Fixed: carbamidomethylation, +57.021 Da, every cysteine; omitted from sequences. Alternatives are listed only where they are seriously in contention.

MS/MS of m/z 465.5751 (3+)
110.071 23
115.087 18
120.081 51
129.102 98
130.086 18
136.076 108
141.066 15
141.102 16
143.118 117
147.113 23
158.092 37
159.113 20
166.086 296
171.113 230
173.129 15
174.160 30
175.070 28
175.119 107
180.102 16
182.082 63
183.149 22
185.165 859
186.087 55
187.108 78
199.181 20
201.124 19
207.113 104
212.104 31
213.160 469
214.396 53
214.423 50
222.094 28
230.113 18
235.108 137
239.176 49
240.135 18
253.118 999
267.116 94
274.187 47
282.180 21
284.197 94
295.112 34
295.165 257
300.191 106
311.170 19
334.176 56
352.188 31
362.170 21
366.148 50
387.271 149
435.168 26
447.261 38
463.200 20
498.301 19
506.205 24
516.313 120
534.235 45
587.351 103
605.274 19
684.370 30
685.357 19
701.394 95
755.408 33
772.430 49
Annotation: 136.076 imm Y, 158.092 y1-NH3, 175.119 y1, 267.116 a2, 274.187 y2, 295.112 b2, 366.148 b3, 387.271 y3, 498.301 y4-H2O, 506.205 b5-H2O, 516.313 y4, 587.351 y5, 605.274 b6-H2O, 684.370 y6-NH3, 701.394 y6, 755.408 y7-NH3, 772.430 y7
Match: MYAASVANAELVR (confident)
Formula: C60H99N17O19S
Mass error: +0.8 ppm
Share of listed intensity explained: 19%
Protein: Ankyrin repeat, SAM and basic leucine zipper domain-containing protein 1 (Asz1, Q8VD46)

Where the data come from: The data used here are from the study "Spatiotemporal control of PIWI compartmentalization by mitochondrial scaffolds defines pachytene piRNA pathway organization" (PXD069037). Taxonomy: Mus musculus. Conditions of this sample: material: testis; genotype: wild type; time: adult; extract: immunoprecipitate. enzyme=trypsin. Instrument | Q Exactive. Charge deconvolution was applied to those fragments whose charge was readable.